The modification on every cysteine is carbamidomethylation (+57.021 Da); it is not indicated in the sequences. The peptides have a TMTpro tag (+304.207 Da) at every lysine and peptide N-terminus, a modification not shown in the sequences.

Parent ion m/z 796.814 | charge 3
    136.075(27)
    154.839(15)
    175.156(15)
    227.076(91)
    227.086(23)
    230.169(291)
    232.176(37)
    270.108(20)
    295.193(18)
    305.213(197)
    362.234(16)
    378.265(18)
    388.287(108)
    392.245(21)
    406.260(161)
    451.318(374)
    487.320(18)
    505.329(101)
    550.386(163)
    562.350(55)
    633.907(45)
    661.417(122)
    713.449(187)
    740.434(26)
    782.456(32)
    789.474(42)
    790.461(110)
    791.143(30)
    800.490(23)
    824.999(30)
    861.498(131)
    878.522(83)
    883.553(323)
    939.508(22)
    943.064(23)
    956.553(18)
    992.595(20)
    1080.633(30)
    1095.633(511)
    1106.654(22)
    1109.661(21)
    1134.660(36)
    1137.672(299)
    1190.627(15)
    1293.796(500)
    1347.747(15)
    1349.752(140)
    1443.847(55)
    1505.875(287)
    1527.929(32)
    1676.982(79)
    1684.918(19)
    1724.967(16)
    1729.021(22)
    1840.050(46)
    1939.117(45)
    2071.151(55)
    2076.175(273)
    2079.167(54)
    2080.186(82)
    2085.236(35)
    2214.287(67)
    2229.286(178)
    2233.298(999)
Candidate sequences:
1. TVGVEAKPDGIYVK, probability 99%
Mods: only the fixed ones
Intensity explained: 48%
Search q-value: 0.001
Neutral mass: 2387.420 Da
Order taken from the database: P8-D9, G10-I11
Explained peaks:
136.08,immonium Y
270.11,internal-PDG
305.21,cleaved tag
378.27,a1
406.26,b1
451.32,y1
487.32,b2-H2O
505.33,b2
550.39,y2
562.35,b3
661.42,b4
713.45,y3
790.46,b5
791.14,precursor-NH3+++
861.50,b6
883.55,y5
1095.63,y7
1293.80,b7
1505.88,b9
1527.93,y8

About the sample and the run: The peptides result from digestion with trypsin. Measurements were performed with Orbitrap Exploris 480 as the instrument. Processing: isotope clusters collapsed and converted to charge 1; other peaks left as measured.